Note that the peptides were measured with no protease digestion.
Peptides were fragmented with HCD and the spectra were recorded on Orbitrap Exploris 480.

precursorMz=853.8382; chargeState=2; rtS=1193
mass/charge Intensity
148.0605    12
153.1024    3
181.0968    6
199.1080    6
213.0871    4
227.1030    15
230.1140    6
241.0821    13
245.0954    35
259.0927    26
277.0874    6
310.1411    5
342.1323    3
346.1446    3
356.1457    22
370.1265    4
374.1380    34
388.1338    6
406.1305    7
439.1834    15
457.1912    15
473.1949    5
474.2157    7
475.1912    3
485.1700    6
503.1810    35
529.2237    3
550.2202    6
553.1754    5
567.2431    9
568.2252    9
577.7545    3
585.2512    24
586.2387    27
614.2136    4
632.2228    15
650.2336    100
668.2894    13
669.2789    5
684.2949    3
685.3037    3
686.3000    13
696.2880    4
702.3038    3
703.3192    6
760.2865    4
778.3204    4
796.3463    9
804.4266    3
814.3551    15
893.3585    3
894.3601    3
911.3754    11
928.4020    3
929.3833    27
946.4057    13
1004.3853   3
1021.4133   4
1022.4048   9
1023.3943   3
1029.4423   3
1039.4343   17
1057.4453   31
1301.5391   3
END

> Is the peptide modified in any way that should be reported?
Yes: oxidation on M11.

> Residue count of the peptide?
14 residues long.

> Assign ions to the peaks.
y5 at 650.2336, internal PM(+15.99) at 245.0954, internal PM(+15.99)EE at 503.1810, internal PM(+15.99)E at 374.1380, b9 at 1057.4453, b8 at 929.3833, y5-CH4SO at 586.2387, y2-H2O at 259.0927, b5 at 585.2512, b3 at 356.1457, b9-H2O at 1039.4343, b7 at 814.3551, b2 at 227.1030, y5-H2O at 632.2228, b4-H2O at 439.1834, b4 at 457.1912, b6-H2O at 668.2894, b6 at 686.3000, y1 at 148.0605, b8-H2O at 911.3754, b5-H2O at 567.2431, b5-NH3 at 568.2252, b7-H2O at 796.3463, internal M(+15.99)EE at 406.1305, y3-H2O at 388.1338, internal TQ at 230.1140, a2 at 199.1080, internal M(+15.99)E at 277.0874, b6-NH3 at 669.2789, y4 at 553.1754, y6-H2O at 760.2865, a9 at 1029.4423, b11 at 1301.5391

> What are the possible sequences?
1) PEETQTQDQPM(+15.99)EEE	near certain, 99%